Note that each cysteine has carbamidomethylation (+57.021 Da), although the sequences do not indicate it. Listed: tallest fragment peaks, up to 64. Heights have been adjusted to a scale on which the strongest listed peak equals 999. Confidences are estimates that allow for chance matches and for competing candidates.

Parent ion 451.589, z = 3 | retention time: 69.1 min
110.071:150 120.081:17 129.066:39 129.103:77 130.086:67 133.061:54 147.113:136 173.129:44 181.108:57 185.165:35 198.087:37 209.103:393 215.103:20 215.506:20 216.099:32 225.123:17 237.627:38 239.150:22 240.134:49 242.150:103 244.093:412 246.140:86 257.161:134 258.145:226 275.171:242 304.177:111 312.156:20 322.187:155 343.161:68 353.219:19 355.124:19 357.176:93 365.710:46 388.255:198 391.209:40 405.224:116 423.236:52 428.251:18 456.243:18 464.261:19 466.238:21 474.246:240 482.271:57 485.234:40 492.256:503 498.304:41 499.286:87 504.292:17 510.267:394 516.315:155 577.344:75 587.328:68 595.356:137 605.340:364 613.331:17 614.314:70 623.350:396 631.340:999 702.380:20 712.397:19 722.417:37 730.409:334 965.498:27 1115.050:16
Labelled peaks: y1 (147.113); y2 (275.171); y3 (388.255); y4 (516.315); y5 (631.340); y6 (730.409); y6++ (365.710); b2 (209.103); b3 (322.187); b4 (423.236); b5 (510.267); b6 (623.350); b7 (722.417); b9 (965.498); y1-H2O (129.103); y1-NH3 (130.086); y2-H2O (257.161); y2-NH3 (258.145); y4-H2O (498.304); y4-NH3 (499.286); y5-NH3 (614.314); b3-H2O (304.177); b4-H2O (405.224); b5-H2O (492.256); b6-H2O (605.340); b9-H2O++ (474.246); a2 (181.108); a5 (482.271); a6 (595.356); int VN(deam) (215.103); int N(deam)Q-CO (216.099); int QI (242.150); int N(deam)Q (244.093); int VN(deam)Q (343.161); int N(deam)QI (357.176); int LVN(deam)Q (456.243); int N(deam)QIQ (485.234); Imm-H (110.071)
Match: HALTSLVN(deam)QIQK
ID confidence: almost certain
Chemical formula: C59H101N17O19 | Bond coverage: 10 of 11 | Protein: Uncharacterized protein (AWC38_SpisGene4292, A0A2B4SPA7) | Species: Stylophora pistillata | Observed mass: 1351.745 Da | Order not shown by the fragments: H1-A2

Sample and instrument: In terms of species, the sample is from Stylophora pistillata. Sample conditions: material: skeleton (cleaned skeletal powder); treatment: BS3 cross-linking; extract: EDTA-soluble skeletal organic matrix. The sample was digested using trypsin. Recorded on Q Exactive HF.